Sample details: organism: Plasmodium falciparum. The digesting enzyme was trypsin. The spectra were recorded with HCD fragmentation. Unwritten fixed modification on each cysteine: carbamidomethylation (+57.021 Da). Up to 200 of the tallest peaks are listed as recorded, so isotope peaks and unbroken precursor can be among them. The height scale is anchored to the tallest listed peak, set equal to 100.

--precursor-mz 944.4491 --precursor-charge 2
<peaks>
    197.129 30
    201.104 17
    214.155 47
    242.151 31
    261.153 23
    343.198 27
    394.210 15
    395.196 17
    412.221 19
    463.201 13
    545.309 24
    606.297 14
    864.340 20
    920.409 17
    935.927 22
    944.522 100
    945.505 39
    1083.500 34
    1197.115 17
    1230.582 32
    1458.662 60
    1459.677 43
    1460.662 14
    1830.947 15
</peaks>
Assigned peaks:
  261.15 y2
  545.31 y5
  1083.50 y10
  1230.58 y11
  1458.66 y13
  242.15 b2
  343.20 b3
  412.22 b4-H2O
  214.16 a2
  935.93 precursor-NH3^2
  463.20 internal SPMF
  1459.68 y13 isotope
Match: QLTSPMFSSNSYGNINK (confidence 90%)
PTMs: none
Mass error: +0.2 ppm
Matched intensity: 54%
Bond coverage: 7 of 16